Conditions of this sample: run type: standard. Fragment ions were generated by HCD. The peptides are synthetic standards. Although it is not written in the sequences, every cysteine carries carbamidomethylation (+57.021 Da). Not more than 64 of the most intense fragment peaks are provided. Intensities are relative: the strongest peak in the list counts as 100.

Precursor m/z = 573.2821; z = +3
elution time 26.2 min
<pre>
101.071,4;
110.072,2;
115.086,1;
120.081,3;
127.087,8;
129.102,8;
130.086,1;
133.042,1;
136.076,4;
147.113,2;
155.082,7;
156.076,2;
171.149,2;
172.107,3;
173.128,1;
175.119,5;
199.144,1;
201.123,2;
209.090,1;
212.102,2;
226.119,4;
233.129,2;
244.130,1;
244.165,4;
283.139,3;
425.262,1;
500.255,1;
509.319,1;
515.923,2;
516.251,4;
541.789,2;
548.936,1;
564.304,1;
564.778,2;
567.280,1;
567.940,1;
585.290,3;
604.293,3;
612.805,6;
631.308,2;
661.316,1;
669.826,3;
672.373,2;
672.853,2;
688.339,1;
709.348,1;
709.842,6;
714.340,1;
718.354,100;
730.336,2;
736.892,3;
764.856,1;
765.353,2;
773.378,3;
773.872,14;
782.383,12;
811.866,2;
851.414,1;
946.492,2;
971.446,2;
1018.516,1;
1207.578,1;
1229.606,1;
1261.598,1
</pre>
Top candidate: GPQPNPRAWECHLR
Posterior probability: 99%
PTMs: only the fixed ones | Formula: C74H112N26O20S | Calculated mass: 1716.8267 Da | Precursor mass error: -1.3 ppm | Matched intensity: 71% | Backbone bonds with an ion: 9 of 13 | Order not shown by the fragments: G1-P2, P6-R7, A8-W9, H12-L13
Peak identities: y11++ (718.354) | y12-NH3++ (773.872) | y12++ (782.383) | a2 (127.087) | b2 (155.082) | y9++ (612.805) | y11-NH3++ (709.842) | y1 (175.119) | imm Q (101.071) | internal PQ (226.119) | y12-H2O++ (773.378) | y10++ (669.826) | y9-NH3++ (604.293) | y4 (585.290) | b3 (283.139) | internal PN (212.102) | imm H (110.072) | y7 (971.446) | y5 (714.340) | y10-NH3++ (661.316) | y11-H2O++ (709.348) | b10++ (567.280) | y3 (425.262) | y9-NH3 (1207.578) | imm C(cam) (133.042)